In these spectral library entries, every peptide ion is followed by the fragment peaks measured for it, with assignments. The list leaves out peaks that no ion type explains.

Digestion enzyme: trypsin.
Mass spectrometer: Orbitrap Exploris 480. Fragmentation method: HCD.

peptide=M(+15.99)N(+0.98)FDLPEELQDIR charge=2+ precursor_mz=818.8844
120.081 (9) imm(F)
175.119 (3) y1
263.069 (15) b2
288.203 (14) y2
386.204 (28) y3-NH3
410.140 (12) b3
461.167 (4) b4-CH4SO
507.154 (5) b4-H2O
525.166 (24) b4
531.292 (3) y4
610.256 (5) a5
620.238 (3) b5-H2O
638.248 (5) b5
644.369 (4) y5
773.413 (4) y6
902.472 (3) y7
999.512 (100) y8
1112.595 (15) y9
1227.622 (18) y10
1374.699 (5) y11
Confidence: 99%

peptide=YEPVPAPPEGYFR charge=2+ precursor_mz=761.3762
102.054 (2) imm(E)
136.076 (7) imm(Y)
169.097 (4) internal-PA
169.134 (23) internal-PV-CO
175.119 (2) y1
197.129 (14) internal-PV
265.119 (10) a2
293.114 (23) b2
326.171 (1) internal-EPV
365.219 (3) internal-PVPA
384.684 (1) y6 2+
390.166 (12) b3
433.214 (55) y7 2+
461.243 (4) a4
468.735 (2) y8 2+
489.235 (5) b4
517.259 (25) y9 2+
542.274 (3) y4
566.792 (1) y10 2+
615.316 (1) y11 2+
768.371 (5) y6
848.396 (3) y7-NH3
865.421 (24) y7
936.461 (4) y8
1016.484 (1) y9-NH3
1033.511 (100) y9
1132.574 (3) y10
1229.633 (13) y11
Confidence: 99%

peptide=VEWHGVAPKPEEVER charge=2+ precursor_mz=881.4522
110.071 (24) imm(H)
159.093 (7) imm(W)
175.120 (14) y1
229.119 (7) b2
403.230 (13) y3
494.255 (6) b9-NH3 2+
524.264 (26) a4
532.275 (9) y4
552.256 (33) b4
605.826 (17) y11 2+
609.276 (26) b5
671.338 (7) b12-H2O 2+
674.356 (96) y12 2+
680.353 (11) a6
708.347 (47) b6
758.362 (27) y6
758.889 (5) y13-NH3 2+
767.396 (78) y13 2+
779.387 (55) b7
831.923 (14) y14 2+
983.515 (100) y8
1054.554 (79) y9
1153.618 (21) y10
1210.645 (89) y11
1347.706 (14) y12
Confidence: 99%

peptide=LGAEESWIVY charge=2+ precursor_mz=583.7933
102.055 (8) imm(E)
136.076 (66) imm(Y)
171.114 (7) b2
182.081 (100) y1
274.117 (6) internal-SW
281.151 (33) y2
403.162 (7) internal-ESW
587.263 (8) b6
745.349 (11) a7
755.333 (22) b7-H2O
773.347 (48) b7
858.439 (7) a8
868.423 (15) b8-H2O
886.430 (16) b8
Confidence: 99%